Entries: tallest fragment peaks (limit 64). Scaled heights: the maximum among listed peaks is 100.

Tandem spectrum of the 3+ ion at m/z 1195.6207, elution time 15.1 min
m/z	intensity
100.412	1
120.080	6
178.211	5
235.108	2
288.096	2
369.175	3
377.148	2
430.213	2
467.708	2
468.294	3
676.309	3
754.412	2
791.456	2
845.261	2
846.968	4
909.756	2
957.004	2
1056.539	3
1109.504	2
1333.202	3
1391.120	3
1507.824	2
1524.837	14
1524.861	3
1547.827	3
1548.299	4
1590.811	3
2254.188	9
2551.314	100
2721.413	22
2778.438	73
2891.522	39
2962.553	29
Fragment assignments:
| m/z | ion |
|---|---|
| 120.080 | imm(F) |
| 235.108 | internal FS |
| 369.175 | internal PAEA |
| 377.148 | internal SSMA |
| 468.294 | y4 |
| 676.309 | b7-H2O |
| 754.412 | y14-NH3++ |
| 791.456 | y7-NH3 |
| 846.968 | y16++ |
| 957.004 | y18++ |
| 1507.824 | y14-NH3 |
| 1524.837 | y14 |
| 1590.811 | y32++ |
| 2254.188 | y22 |
| 2551.314 | y25 |
| 2721.413 | y27 |
| 2778.438 | y28 |
| 2891.522 | y29 |
| 2962.553 | y30 |
Candidates:
  LGFSSMALGGIPAEAAAQGYPAPPPAPAWPSRPVPR - 0.90
Backbone bonds with an ion: 11 of 35 | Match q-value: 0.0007

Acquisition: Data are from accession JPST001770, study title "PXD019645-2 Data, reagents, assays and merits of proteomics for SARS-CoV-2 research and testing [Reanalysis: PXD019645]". The study provides deep-scale proteomes of cell lines used in SARS-CoV-2 research (Calu-3, Caco-2, ACE2-transfected A549 and Vero E6) and follows proteome changes in Vero E6 cells on viral infection. It also builds spectral libraries for DIA and PRM assays of SARS-CoV-2 proteins. The digest was prepared with trypsin. The measurements were made on Orbitrap Fusion Lumos.